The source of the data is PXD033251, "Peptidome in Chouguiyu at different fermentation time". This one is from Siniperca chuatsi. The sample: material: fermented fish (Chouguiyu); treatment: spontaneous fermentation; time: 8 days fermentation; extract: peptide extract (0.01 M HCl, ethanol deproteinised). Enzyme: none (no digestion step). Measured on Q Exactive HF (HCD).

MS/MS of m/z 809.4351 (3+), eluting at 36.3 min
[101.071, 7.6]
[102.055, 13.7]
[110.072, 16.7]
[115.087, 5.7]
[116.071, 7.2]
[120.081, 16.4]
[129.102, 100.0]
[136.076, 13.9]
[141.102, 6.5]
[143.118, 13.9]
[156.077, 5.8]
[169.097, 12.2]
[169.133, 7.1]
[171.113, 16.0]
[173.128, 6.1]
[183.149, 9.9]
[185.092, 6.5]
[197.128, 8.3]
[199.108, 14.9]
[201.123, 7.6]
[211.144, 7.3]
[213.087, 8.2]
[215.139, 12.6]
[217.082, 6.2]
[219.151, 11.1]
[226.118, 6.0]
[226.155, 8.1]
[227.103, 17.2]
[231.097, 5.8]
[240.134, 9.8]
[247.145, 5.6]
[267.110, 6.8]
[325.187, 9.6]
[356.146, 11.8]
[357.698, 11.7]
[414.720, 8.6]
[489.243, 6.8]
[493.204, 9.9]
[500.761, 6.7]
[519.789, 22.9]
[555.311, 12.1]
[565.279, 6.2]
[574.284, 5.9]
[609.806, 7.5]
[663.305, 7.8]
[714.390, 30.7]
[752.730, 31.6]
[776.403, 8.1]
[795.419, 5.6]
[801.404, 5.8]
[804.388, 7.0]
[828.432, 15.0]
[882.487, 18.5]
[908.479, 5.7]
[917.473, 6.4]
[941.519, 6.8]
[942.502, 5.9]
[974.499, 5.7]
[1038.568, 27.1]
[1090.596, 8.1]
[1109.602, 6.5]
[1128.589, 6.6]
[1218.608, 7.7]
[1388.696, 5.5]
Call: VAPEEHPTLLTEAPLNPKANRE (high, 90%)
PTMs: none | Chemical formula: C106H172N30O35 | Theoretical neutral mass: 2425.2601 Da | Mass error: +9.6 ppm | Intensity explained: 44% | Bond coverage: 10 of 21 | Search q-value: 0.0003 | Neutral mass: 2425.283 Da
Ions assigned: y20^3+ (752.730); y6 (714.390); y9 (1038.568); y9^2+ (519.789); y16^2+ (882.487); imm H (110.072); b2 (171.113); y7 (828.432); a2 (143.118); imm E (102.055); y10^2+ (555.311); internal PEE (356.146); y6^2+ (357.698); internal PEEH (493.204); internal PLN (325.187); y7^2+ (414.720); y21^3+ (776.403); b6 (663.305); y8 (941.519); y4 (489.243); y20^2+ (1128.589); y10 (1109.602); y17-NH3^2+ (942.502); b9 (974.499); b13 (1388.696)